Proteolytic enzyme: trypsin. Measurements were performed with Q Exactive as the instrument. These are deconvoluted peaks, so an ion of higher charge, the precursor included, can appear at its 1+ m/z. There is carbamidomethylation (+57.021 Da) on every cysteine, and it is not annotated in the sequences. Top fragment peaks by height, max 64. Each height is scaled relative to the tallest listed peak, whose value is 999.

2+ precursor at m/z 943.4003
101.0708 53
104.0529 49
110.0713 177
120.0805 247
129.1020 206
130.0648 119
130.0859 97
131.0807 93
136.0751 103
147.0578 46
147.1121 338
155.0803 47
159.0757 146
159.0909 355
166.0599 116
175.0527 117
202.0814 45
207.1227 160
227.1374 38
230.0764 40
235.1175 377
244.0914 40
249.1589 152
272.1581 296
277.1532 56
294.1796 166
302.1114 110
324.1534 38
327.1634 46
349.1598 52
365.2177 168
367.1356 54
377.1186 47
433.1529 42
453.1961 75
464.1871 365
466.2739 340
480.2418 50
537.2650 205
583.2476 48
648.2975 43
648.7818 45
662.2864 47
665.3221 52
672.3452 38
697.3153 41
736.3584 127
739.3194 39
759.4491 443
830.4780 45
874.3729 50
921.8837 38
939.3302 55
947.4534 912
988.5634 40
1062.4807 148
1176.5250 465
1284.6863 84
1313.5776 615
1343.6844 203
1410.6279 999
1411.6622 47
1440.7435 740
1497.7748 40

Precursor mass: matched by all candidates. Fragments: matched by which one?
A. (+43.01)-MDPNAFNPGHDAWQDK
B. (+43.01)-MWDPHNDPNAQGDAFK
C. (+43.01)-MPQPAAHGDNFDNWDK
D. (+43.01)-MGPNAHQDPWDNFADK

The answer is B. Ion types: b and y; matched: 2 for A, 14 for B, 2 for C and 3 for D.

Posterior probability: 0.90
What each peak is:
immonium Q	101.0708
immonium M	104.0529
immonium H	110.0713
immonium F	120.0805
y1-H2O+	129.1020
y1-NH3+	130.0859
a1+	147.0578
y1+	147.1121
immonium W	159.0909
b1+	175.0527
int. ND-CO	202.0814
int. PH-CO	207.1227
int. ND	230.0764
int. PH	235.1175
int. GDA	244.0914
y2-NH3+	277.1532
y2+	294.1796
int. WD	302.1114
int. PHN	349.1598
y3+	365.2177
int. HND	367.1356
int. DPHN	464.1871
y4+	480.2418
y5+	537.2650
int. PNAQGD	583.2476
y6-NH3+	648.2975
y12-NH3++	648.7818
y6+	665.3221
y7+	736.3584
b7+	939.3302
y9+	947.4534
y10+	1062.4807
y11+	1176.5250
y12+	1313.5776
y13+	1410.6279